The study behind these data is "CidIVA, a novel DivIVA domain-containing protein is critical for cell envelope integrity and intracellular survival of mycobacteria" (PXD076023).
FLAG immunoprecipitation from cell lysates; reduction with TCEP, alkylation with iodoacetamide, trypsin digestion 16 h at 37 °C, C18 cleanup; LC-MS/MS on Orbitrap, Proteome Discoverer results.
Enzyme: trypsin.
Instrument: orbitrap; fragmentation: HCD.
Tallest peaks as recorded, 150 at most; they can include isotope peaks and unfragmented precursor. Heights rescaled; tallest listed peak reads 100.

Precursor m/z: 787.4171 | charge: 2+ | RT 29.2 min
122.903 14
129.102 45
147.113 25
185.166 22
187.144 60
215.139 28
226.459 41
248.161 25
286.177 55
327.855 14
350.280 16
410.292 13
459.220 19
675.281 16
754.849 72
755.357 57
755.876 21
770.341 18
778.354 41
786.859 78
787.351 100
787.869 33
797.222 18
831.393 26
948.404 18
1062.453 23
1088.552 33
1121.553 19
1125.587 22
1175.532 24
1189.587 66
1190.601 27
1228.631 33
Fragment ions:
y1-18: 129.102
y1: 147.113
a2: 187.144
b2: 215.139
b3: 286.177
y7: 831.393
y10: 1088.552
y11-64: 1125.587
y11: 1189.587
Top hit: TIAVTGSIATDHLM(+15.99)K (high, 90%)
PTMs: oxidation on M14
Formula: C67H116N18O23S
Mass error: +1.0 ppm
Bonds covered: 6 of 14
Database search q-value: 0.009
Neutral mass: 1572.820 Da